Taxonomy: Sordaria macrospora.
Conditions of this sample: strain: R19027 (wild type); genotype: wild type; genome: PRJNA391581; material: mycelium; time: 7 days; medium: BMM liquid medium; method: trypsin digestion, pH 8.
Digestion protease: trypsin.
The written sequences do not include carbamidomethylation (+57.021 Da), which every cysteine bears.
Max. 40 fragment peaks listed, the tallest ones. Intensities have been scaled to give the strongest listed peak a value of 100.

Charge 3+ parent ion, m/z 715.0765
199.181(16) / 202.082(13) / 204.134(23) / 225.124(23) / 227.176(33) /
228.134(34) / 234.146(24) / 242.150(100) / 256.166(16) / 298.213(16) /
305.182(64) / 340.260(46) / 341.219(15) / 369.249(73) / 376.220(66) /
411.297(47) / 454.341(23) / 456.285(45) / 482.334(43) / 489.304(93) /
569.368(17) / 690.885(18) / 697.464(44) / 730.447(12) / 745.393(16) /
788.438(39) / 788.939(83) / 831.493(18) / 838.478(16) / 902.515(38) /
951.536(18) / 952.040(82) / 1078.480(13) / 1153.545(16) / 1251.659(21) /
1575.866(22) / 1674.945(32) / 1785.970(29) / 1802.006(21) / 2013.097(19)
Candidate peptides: {"LQVQVPVKGEYATGKDLIGK": "90%"}
Formula: C97H163N25O29; Explained intensity: 27%; Cleavages seen: 8 of 19; From protein: ATP phosphoribosyltransferase (SMACR_02770, A0A8S8ZZE3)
Peak identities: 242.150 b2; 788.438 y15(2+); 1674.945 y16; 1785.970 y17-NH3; 204.134 y2; 225.124 b2-NH3; 1575.866 y15; 1251.659 y12; 2013.097 y19-NH3; 831.493 y8; 951.536 y18(2+); 341.219 b3; 730.447 y7